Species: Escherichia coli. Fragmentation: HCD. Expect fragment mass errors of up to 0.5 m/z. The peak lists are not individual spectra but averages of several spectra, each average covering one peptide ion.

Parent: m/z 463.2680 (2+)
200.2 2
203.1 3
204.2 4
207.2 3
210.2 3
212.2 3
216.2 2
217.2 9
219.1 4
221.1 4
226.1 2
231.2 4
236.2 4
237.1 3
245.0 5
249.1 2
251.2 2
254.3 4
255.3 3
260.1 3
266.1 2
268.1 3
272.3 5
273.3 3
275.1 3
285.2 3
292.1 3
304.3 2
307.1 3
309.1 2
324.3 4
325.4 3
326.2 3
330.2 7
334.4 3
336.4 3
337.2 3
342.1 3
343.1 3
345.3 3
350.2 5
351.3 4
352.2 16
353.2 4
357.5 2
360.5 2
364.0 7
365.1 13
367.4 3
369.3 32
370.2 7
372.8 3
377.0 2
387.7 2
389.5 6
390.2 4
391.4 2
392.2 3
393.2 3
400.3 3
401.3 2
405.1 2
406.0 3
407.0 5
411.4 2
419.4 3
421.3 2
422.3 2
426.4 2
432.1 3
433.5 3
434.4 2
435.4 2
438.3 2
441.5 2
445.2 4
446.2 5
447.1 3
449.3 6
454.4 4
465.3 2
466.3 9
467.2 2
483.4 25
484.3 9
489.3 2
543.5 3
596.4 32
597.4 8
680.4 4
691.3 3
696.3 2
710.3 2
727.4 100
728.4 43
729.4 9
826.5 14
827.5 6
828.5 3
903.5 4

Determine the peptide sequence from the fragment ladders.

Given a precursor m/z of 463.2680 and a charge of 2+, the neutral mass equals 924.521 Da.

Here is the y series, read from the C-terminus and starting from water plus a proton (19.018):
y2 272.3: +253.3 = a gap that fits P + R (order open)
y3 369.3: +97.0 = P
y4 483.4: +114.1 = N
y5 596.4: +113.0 = L/I
y6 727.4: +131.0 = M
y7 826.5: +99.1 = V
From the last y ion to the whole peptide (MH+): 99.0 = V

Sequence with mass gaps: VVMLNP<253.3>. Read L as L or I.

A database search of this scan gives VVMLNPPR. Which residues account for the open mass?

253.3: PR, 253.154 by calculation
Peptide mass: 924.522 Da (calculated).

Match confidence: 99%
Fragment matches:
272.3 y2
330.2 b3
352.2 y3-NH3
353.2 y3-NH3 13C
369.3 y3
370.2 y3 13C
466.3 y4-NH3
467.2 y4-NH3 13C
483.4 y4
484.3 y4 13C
596.4 y5
597.4 y5 13C
727.4 y6
728.4 y6 13C
826.5 y7
827.5 y7 13C